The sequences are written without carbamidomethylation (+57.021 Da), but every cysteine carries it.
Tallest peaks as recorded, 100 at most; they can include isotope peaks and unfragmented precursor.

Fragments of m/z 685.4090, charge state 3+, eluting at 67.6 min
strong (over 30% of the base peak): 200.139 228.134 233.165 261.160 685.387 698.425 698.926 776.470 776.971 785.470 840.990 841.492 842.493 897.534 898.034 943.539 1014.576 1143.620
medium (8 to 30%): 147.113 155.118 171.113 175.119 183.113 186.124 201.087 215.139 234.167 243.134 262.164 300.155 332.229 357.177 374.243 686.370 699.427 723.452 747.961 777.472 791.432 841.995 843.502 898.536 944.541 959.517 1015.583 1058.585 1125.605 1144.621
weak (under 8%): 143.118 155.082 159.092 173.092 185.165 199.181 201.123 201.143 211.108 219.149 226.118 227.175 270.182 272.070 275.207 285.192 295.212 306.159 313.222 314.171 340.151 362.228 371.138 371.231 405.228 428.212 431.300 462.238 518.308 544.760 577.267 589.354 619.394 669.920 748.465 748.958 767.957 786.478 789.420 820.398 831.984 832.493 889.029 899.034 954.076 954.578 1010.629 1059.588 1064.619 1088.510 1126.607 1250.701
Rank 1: FLLEGVGTARPQVAALVGKK
Conf.: almost certain, 99%
Alternative assignments: none
Modifications: none
Monoisotopic mass: 2053.2048 Da
Precursor mass error: +0.2 ppm
Backbone bonds with an ion: 13 of 19
From protein: Uncharacterized protein (MXAN_7516, Q1CXJ3)
Protein positions: 43-62
Species: Myxococcus xanthus
Residues the ladder does not order: A9-R10, P11-L16
Explained peaks: {"147.11": "y1", "275.21": "y2", "332.23": "y3", "431.30": "y4", "1010.63": "y10", "619.39": "y12++", "669.92": "y13++", "698.43": "y14++", "747.96": "y15++", "776.47": "y16++", "840.99": "y17++", "897.53": "y18++", "954.08": "y19++", "261.16": "b2", "374.24": "b3", "767.96": "y16-NH3++", "831.98": "y17-H2O++", "233.17": "a2", "270.18": "internal LVG", "285.19": "internal VGK", "300.16": "internal LEG", "234.17": "a2 M+1", "262.16": "b2 M+1", "698.93": "y14++ M+1", "699.43": "y14++ M+2", "748.47": "y15++ M+1", "776.97": "y16++ M+1", "777.47": "y16++ M+2", "832.49": "y17-H2O++ M+1", "841.49": "y17++ M+1", "842.00": "y17++ M+2", "898.03": "y18++ M+1", "898.54": "y18++ M+2", "899.03": "y18++ M+3", "954.58": "y19++ M+1"}
Likely co-fragmented peptide: NIEATGPVAIVMR [z=2] - y1 175.12, b2 228.13, y2 306.16, b3 357.18, y3 405.23, b4 428.21, y4 518.31, y7 785.47, y8 842.49, y9 943.54, y10 1014.58, y11 1143.62

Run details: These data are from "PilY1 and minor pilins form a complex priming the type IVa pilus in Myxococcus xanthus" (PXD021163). In terms of species, the sample is from Myxococcus xanthus DK 1622. Conditions of this sample: strain: DK1622 derivative. Proteolysis: trypsin. Measured on Q Exactive.